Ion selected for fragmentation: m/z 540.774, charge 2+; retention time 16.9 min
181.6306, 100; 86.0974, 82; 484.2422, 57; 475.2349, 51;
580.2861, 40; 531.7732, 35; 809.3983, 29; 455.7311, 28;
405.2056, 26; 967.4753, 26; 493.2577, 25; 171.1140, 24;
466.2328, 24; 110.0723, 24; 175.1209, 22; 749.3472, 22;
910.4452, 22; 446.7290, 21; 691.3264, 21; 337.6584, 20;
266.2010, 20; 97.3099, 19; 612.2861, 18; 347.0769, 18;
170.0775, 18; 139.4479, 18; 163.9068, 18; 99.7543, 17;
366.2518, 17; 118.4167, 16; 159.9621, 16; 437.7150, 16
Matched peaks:
Imm-L/I: 86.10
Imm-H: 110.07
b2: 171.11
y7^2: 405.21
y8-H2O^2: 446.73
y8^2: 455.73
b9-H2O^2: 466.23
b9^2: 475.23
y9^2: 484.24
y4: 493.26
precursor-H2O^2: 531.77
y5: 580.29
y6-NH3: 691.33
y7: 809.40
y8: 910.45
y9: 967.48
Best candidate: LGTTQSHHSL
Certainty: 0.99
Molecular formula: C45H73N15O16; Monoisotopic mass: 1079.5360 Da; Intensity explained: 59%

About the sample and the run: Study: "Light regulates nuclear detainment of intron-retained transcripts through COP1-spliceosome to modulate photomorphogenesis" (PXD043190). The sample comes from Arabidopsis thaliana. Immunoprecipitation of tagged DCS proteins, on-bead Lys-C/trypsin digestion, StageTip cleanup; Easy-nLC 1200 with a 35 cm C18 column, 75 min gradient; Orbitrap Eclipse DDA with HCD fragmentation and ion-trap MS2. Experimental condition: genotype: DCS2 overexpression (YFP tag); treatment: immunoprecipitation bait DCS2 (YFP tag). The digestion used trypsin. Which fragmentation method? HCD.